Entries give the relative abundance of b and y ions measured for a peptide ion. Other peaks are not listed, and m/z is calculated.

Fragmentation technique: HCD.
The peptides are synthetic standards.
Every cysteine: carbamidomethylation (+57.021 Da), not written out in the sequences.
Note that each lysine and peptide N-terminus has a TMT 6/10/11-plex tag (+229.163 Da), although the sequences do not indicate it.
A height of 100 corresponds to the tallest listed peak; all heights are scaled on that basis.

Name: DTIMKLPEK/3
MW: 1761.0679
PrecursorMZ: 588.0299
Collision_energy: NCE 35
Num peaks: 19
301.689 3 y3^2
345.197 22 b1
376.276 27 y1
446.245 12 b2
505.318 4 y2
524.317 50 b5^2
536.860 11 y5^2
559.329 12 b3
580.859 81 b6^2
602.371 100 y3
629.386 3 b7^2
658.922 11 y7^2
690.369 7 b4
693.907 11 b8^2
709.446 24 y8^2
715.455 16 y4
1047.627 3 b5
1072.713 2 y5
1160.711 2 b6

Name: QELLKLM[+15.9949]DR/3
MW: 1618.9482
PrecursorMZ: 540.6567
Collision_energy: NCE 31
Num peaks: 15
175.119 100 y1
290.146 6 y2
358.229 12 b1
437.181 2 y3
487.271 24 b2
510.807 2 y6^2
535.852 57 b5^2
550.265 2 y4
567.349 10 y7^2
592.394 29 b6^2
600.355 18 b3
631.871 8 y8^2
665.912 16 b7^2
713.440 6 b4
723.426 72 b8^2

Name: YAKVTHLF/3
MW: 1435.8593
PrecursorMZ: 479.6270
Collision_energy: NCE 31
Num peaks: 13
166.086 4 y1
279.170 5 y2
393.234 2 b1
411.268 11 b3^2
416.229 1 y3
460.802 22 b4^2
511.326 100 b5^2
579.855 69 b6^2
636.397 1 b7^2
821.529 1 b3
920.597 1 b4
973.603 1 y6
1021.645 3 b5

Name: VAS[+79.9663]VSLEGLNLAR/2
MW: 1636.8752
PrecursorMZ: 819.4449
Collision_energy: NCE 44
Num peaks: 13
175.119 100 y1
246.156 15 y2
329.239 99 b1
359.240 16 y3
400.276 41 b2
473.283 10 y4
586.367 17 y5
643.389 61 y6
772.431 10 y7
885.515 7 y8
972.547 26 y9
1052.523 3 b8
1071.616 10 y10

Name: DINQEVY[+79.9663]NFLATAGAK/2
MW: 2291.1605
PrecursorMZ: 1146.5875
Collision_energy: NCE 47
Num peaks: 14
345.197 100 b1
376.276 20 y1
447.313 8 y2
458.281 22 b2
504.334 14 y3
572.324 28 b3
575.371 9 y4
676.419 6 y5
700.383 17 b4
747.456 4 y6
829.425 21 b5
860.540 1 y7
928.494 7 b6
1171.523 1 b7

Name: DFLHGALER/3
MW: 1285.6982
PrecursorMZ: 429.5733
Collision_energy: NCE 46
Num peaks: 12
175.119 24 y1
304.162 3 y2
341.685 1 y6^2
345.197 100 b1
371.708 2 b4^2
400.219 4 b5^2
417.246 2 y3
488.283 3 y4
492.266 35 b2
545.304 16 y5
605.350 12 b3
682.363 2 y6

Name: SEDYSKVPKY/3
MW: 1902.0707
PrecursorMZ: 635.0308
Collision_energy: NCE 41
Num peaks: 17
317.202 10 b1
446.245 12 b2
539.339 10 y2
546.863 3 y5^2
561.272 61 b3
584.816 33 b6^2
590.379 7 y6^2
634.350 12 b7^2
636.392 100 y3
671.910 12 y7^2
724.335 14 b4
729.424 3 y8^2
735.460 13 y4
793.945 3 y9^2
811.367 15 b5
1168.625 5 b6
1267.693 3 b7

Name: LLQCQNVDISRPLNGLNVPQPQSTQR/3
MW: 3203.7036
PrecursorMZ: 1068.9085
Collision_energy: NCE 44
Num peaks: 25
175.119 39 y1
303.178 12 y2
343.254 100 b1
404.225 6 y3
456.338 55 b2
491.257 10 y4
584.397 48 b3
619.316 3 y5
716.369 25 y6
744.428 15 b4
872.486 12 b5
941.480 41 y8
969.525 4 b15^2
986.529 20 b6
1003.051 4 y18^2
1040.548 10 y9
1083.089 2 b17^2
1085.598 5 b7
1154.591 6 y10
1200.624 18 b8
1267.675 2 y11
1313.708 2 b9
1324.697 6 y12
1438.740 4 y13
1648.877 9 y15

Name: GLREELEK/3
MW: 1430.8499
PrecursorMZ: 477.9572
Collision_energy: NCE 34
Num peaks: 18
253.163 2 y2^2
278.692 36 b3^2
287.192 6 b1
309.705 5 y3^2
343.213 23 b4^2
376.276 72 y1
400.276 18 b2
407.735 75 b5^2
464.277 16 b6^2
505.318 100 y2
516.798 4 y6^2
528.798 29 b7^2
573.340 4 y7^2
618.402 43 y3
747.445 9 y4
814.462 2 b5
876.488 7 y5
1056.589 2 b7

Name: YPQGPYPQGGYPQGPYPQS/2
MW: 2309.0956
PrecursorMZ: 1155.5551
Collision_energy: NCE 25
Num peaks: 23
234.108 3 y2
331.161 100 y3
393.234 16 b1
494.225 4 y4
591.277 11 y5
618.345 10 b3
648.299 28 y6
675.366 4 b4
776.357 2 y7
873.410 84 y8
935.482 26 b6
1036.473 3 y9
1093.495 1 y10
1150.516 3 y11
1160.594 8 b8
1217.615 3 b9
1274.637 6 b10
1375.628 7 y13
1437.700 53 b11
1662.811 10 b13
1692.765 1 y16
1719.833 3 b14
1979.949 3 b16

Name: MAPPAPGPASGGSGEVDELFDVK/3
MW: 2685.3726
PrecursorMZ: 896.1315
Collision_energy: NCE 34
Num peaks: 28
361.211 9 b1
376.276 37 y1
432.248 42 b2
475.344 29 y2
529.301 6 b3
590.371 22 y3
626.353 1 b4
697.390 100 b5
737.440 34 y4
850.524 11 y5
851.465 14 b7
918.465 3 y16^2
979.566 8 y6
995.502 13 y18^2
1019.555 6 b9
1094.593 16 y7
1106.587 5 b10
1128.073 1 y21^2
1163.608 3 b11
1193.661 8 y8
1220.630 1 b12
1307.661 1 b13
1322.704 2 y9
1379.726 4 y10
1466.758 1 y11
1523.779 2 y12
1580.801 3 y13
1667.833 1 y14

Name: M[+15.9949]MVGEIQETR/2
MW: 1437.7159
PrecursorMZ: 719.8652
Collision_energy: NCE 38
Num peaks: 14
175.119 53 y1
276.167 100 y2
405.209 6 y3
508.246 11 b2
533.268 7 y4
607.315 5 b3
646.352 26 y5
664.336 3 b4
775.394 3 y6
793.379 18 b5
832.416 22 y7
906.463 6 b6
931.484 15 y8
1163.564 2 b8